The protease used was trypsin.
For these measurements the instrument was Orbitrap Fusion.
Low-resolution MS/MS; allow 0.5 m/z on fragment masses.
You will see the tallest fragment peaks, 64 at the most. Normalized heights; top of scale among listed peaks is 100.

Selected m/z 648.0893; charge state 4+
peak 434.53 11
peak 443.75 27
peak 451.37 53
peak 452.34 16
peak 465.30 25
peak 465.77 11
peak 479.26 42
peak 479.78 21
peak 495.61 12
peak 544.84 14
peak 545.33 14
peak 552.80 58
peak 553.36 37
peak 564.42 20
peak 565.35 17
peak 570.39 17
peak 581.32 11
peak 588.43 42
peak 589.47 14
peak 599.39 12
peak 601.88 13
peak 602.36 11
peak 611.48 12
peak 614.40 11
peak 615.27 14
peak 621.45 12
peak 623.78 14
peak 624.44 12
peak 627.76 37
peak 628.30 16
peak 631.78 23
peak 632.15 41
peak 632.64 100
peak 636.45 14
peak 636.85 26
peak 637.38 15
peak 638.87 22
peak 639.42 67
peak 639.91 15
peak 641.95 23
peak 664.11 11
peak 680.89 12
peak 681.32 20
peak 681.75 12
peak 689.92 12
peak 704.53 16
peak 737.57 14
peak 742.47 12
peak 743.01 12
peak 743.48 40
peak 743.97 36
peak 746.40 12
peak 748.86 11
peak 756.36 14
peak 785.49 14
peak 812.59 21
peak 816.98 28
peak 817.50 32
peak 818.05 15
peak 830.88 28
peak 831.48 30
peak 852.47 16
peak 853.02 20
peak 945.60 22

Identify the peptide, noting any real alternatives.
  [TMTpro]-AGHTSGAAM[Oxidation]WPGTDVEIHK[TMTpro] - 99%

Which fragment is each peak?
y1	451.37
y2	588.43
y10++	743.48
y11++	816.98
y12++	852.47
b3	570.39
b8++	479.26
b9++	552.80
y1 isotope	452.34
y2 isotope	589.47